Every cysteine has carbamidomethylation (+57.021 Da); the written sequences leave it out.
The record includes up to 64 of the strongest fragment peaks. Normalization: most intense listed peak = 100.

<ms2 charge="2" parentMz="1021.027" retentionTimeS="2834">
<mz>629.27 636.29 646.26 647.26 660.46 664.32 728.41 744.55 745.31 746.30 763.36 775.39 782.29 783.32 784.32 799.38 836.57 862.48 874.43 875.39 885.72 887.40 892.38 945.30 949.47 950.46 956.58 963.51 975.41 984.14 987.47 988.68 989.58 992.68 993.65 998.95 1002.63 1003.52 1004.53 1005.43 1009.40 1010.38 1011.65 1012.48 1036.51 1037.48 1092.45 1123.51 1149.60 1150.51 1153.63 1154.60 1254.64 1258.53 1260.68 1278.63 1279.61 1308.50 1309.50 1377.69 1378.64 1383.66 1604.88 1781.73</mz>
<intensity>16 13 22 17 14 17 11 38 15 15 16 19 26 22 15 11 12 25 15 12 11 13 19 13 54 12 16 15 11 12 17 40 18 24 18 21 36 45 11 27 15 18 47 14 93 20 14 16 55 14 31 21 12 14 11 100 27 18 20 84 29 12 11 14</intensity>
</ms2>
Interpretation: SYGENIVELSSSDSSLLLK
Est. probability: 0.99
Modifications: none | Monoisotopic mass: 2040.0263 Da | Matched intensity: 52% | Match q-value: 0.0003 | Observed mass: 2040.039 Da
Peak assignments: 1278.63 y12, 1036.51 y10, 1377.69 y13, 1149.60 y11, 949.47 y9, 1011.65 parent-H2O++, 1378.64 y13 iso1, 1005.43 b9, 1279.61 y12 iso1, 862.48 y8, 646.26 b6-H2O, 1037.48 y10 iso1, 892.38 b8, 775.39 y7, 987.47 b9-H2O, 664.32 b6, 763.36 b7, 874.43 b8-H2O, 1092.45 b10, 1781.73 b17, 1150.51 y11 iso1, 660.46 y6, 636.29 a6, 950.46 y9 iso1, 1604.88 y15

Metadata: Conditions of this sample: run type: standard; material: synthetic tryptic peptide pool. MS2 spectra: CID, acquired on Orbitrap Fusion ETD. Fragments were measured at unit resolution, so match them within 0.5 m/z. These are synthetic peptides, not a digest.